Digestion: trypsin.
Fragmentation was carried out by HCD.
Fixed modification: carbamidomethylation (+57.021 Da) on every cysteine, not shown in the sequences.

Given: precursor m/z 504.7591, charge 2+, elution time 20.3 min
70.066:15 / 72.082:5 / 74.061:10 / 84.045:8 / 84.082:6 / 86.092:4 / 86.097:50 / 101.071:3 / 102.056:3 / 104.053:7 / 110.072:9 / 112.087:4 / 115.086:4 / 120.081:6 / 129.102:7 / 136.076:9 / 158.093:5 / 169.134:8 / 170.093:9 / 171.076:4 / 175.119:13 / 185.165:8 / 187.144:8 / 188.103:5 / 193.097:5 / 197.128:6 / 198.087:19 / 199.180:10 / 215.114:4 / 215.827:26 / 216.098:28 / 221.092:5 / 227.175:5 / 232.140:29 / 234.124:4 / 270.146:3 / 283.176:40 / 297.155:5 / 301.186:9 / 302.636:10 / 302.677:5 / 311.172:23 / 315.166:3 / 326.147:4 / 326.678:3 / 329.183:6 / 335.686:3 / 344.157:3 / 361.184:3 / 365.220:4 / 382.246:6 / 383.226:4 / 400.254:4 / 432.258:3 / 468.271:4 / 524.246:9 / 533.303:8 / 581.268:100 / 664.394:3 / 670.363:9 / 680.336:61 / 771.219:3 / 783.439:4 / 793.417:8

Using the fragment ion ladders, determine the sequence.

At charge 2+, a precursor m/z of 504.7591 gives a neutral mass of 1007.504 Da.

y series | from C-terminus | start H2O + H+ (19.018):
y1 175.119: +156.101 = R
y2 232.140: +57.021 = G
y3 361.184: +129.044 = E
y4 524.246: +163.062 = Y
y5 581.268: +57.022 = G
y6 680.336: +99.068 = V
y7 793.417: +113.081 = L/I
What remains between the final y ion and the whole peptide (MH+)? 215.09 = a gap consistent with N + T, or Q + S

b ladder (N-terminus first), start = proton (1.007):
b? 216.098: +215.091 = a gap consistent with N + T, or Q + S
b? 329.183: +113.085 = L/I

Sequence with mass gaps: [gap 215.091]LVGYEGR. I and L are not distinguished.

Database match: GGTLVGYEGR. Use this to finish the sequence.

215.091 Da is GGT, whose residues add up to 215.091.
The whole peptide comes to 1007.504 Da, against 1007.504 measured.

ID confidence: 99%
Interpreted peaks:
  72.082 V immonium
  74.061 T immonium
  84.045 E-18 immonium
  86.097 L/I immonium
  102.056 E immonium
  112.087 R-17 immonium
  136.076 Y immonium
  158.093 y1-17
  175.119 y1
  188.103 a3
  193.097 internal GY-28
  198.087 b3-18
  215.114 y2-17
  216.098 b3
  221.092 internal GY
  232.140 y2
  301.186 a4
  311.172 b4-18
  329.183 b4
  344.157 y3-17
  361.184 y3
  524.246 y4
  581.268 y5
  680.336 y6
  793.417 y7